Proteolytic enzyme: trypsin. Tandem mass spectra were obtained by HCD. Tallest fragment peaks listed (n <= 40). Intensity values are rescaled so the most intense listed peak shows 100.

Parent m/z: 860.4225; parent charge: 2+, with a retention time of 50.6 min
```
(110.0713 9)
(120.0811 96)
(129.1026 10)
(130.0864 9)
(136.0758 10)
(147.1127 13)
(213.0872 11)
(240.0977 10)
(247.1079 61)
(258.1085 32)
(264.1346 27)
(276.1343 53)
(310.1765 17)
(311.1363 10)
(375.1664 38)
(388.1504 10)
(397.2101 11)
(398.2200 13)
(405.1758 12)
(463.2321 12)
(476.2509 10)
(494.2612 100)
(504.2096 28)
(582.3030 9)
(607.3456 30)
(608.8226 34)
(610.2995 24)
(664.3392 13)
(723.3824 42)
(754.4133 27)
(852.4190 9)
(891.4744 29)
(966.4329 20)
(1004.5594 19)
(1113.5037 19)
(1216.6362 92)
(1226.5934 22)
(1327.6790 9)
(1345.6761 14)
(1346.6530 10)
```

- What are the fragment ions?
  147.1127: y1 | 310.1765: y2 | 397.2101: y3 | 494.2612: y4 | 607.3456: y5 | 754.4133: y6 | 891.4744: y7 | 1004.5594: y8 | 1216.6362: y10 | 608.8226: y10++ | 1345.6761: y11 | 247.1079: b2 | 375.1664: b3 | 504.2096: b4 | 966.4329: b8 | 1113.5037: b9 | 1226.5934: b10 | 129.1026: y1-H2O | 130.0864: y1-NH3 | 476.2509: y4-H2O | 1327.6790: y11-H2O | 664.3392: y11-H2O++ | 213.0872: internal PD | 240.0977: internal QE-H2O | 258.1085: internal QE | 276.1343: internal FQ | 398.2200: internal IHF | 405.1758: internal FQE | 463.2321: internal PDIH | 610.2995: internal PDIHF | 723.3824: internal PDIHFL | 110.0713: H immonium | 120.0811: F immonium | 136.0758: Y immonium

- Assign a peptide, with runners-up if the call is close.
  [Acetyl]-GFQEPDIHFLPSYK, 0.99

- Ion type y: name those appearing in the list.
  y1, y2, y3, y4, y5, y6, y7, y8, y10 and y11.